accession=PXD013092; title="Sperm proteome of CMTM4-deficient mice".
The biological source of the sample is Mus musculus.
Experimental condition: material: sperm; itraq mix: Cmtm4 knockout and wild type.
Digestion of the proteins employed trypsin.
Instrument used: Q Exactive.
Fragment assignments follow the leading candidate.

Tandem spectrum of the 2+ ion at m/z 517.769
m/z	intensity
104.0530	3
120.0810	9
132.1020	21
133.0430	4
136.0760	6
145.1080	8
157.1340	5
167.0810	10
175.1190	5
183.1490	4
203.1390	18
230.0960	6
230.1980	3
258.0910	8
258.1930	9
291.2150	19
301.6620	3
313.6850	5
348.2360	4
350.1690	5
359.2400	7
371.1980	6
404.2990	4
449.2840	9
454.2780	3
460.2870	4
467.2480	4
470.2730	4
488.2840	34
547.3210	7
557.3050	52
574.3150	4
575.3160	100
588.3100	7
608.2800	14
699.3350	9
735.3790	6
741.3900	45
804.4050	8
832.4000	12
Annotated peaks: y1 132.1020; y2 203.1390; b1 258.1930; b2 359.2400; b3 488.2840; b4 575.3160; b6 832.4000; b3-H2O 470.2730; b4-H2O 557.3050; a1 230.1980; a3 460.2870; a4 547.3210; a6 804.4050; PC[Carbamidomethyl]-CO internal 230.0960; PC[Carbamidomethyl] internal 258.0910; Imm-C(cam) 133.0430; tag ion 145.1080
Suggested sequence: [iTRAQ4plex]-LTESPC[Carbamidomethyl]AL
Match probability: 99%
Mods: an iTRAQ 4-plex tag on the N-terminus and carbamidomethylation on C6 | Theoretical neutral mass: 1033.5236 Da | Cleavage: one end was not made by the enzyme | Order taken from the database: P5-C6